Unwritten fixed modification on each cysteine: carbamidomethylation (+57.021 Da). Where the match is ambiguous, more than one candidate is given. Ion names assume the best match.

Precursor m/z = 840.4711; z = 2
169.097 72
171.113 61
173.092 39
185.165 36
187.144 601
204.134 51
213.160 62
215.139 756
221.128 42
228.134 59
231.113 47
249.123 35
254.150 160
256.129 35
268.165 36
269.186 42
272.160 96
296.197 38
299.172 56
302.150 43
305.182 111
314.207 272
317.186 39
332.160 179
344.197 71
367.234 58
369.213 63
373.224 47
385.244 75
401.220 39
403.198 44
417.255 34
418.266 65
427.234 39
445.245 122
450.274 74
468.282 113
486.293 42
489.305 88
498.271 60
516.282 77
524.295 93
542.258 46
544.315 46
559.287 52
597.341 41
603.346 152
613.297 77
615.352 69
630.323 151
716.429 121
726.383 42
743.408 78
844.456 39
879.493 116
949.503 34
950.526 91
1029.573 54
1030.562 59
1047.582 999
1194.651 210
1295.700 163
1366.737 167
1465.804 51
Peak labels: 204.134 y2 +GK; 305.182 y3 +T; 418.266 y4 +L; 489.305 y5 +A; 603.346 y6 +N; 716.429 y7 +L; 879.493 y8 +Y; 950.526 y9 +A; 1047.582 y10 +P; 524.295 y10^2+; 1194.651 y11 +F; 1295.700 y12 +T; 1366.737 y13 +A; 1465.804 y14 +V; 215.139 b2 +TL; 314.207 b3 +V; 385.244 b4 +A; 486.293 b5 +T; 1029.573 y10-H2O; 1030.562 y10-NH3; 296.197 b3-H2O; 367.234 b4-H2O; 468.282 b5-H2O; 615.352 b6-H2O; 187.144 a2; 169.097 PA internal; 171.113 VA internal; 173.092 AT internal; 185.165 LV-CO internal; 213.160 LV internal; 221.128 TF-CO internal; 228.134 LN internal; 231.113 TF-H2O internal; 249.123 TF internal; 254.150 VAT-H2O internal; 272.160 VAT internal; 299.172 LNA internal; 332.160 PAY internal; 445.245 PAYL internal; 559.287 PAYLN internal; 630.323 PAYLNA internal
Call: TLVATFPAYLNALTGK (very high, 99%)
Modifications: none
Chemical formula: C79H126N18O22
Monoisotopic mass: 1678.9294 Da
Bond coverage: 13 of 15
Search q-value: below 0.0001
Source protein: Protein translocase subunit SecA 1 (secA1, Q5LWK0)
Position in protein: 111-126
Taxon: Ruegeria pomeroyi

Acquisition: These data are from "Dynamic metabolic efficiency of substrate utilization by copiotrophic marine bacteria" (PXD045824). Species listed for the study: Alteromonas macleodii and Ruegeria pomeroyi DSS-3. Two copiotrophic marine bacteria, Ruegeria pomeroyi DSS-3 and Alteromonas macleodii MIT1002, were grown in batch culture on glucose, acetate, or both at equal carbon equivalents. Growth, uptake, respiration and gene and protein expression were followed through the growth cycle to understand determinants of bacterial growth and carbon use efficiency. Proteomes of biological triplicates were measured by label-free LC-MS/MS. Conditions of this sample: strain: DSS-3; material: cells; medium: glucose + acetate. Proteins were proteolysed with trypsin. The instrument used was Orbitrap Fusion.